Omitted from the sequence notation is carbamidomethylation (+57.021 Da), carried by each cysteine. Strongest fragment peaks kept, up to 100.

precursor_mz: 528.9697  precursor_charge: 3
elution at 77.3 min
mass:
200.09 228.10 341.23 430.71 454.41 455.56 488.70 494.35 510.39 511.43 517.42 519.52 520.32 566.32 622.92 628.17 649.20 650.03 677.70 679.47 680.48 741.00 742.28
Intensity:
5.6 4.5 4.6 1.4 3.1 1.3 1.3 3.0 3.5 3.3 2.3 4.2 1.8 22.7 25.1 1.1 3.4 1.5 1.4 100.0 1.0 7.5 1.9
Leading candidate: NILLGVDTQLKNEK
Est. probability: 90%
Share of listed intensity explained: 83%; Bonds covered: 3 of 13; Protein: Universal stress protein family protein (NWMN_1600, A0A0H3K8R0); Precursor neutral mass: 1583.887 Da
Marked peaks:
* 200.09 = a2
* 228.10 = b2
* 341.23 = b3
* 454.41 = b4
* 455.56 = b4 iso1
* 494.35 = b5-NH3
* 566.32 = y10²⁺
* 622.92 = y11²⁺
* 679.47 = y12²⁺

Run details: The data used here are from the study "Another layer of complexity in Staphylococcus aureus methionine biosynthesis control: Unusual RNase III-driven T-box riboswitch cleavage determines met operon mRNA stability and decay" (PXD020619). Sample from Staphylococcus aureus subsp. aureus str. Newman. Glass-bead lysis, TCEP reduction, iodoacetamide alkylation, tryptic in-solution digest, C18 ZipTip desalting; nanoLC (20 cm C18, 180 min acetonitrile gradient) on Orbitrap Elite/Velos Pro, full scan at 60,000 resolution, top-20 CID MS/MS in ion trap. Proteins were cut into peptides with trypsin. Fragmentation technique: CID. Fragments were measured at unit resolution, so match them within 0.5 m/z.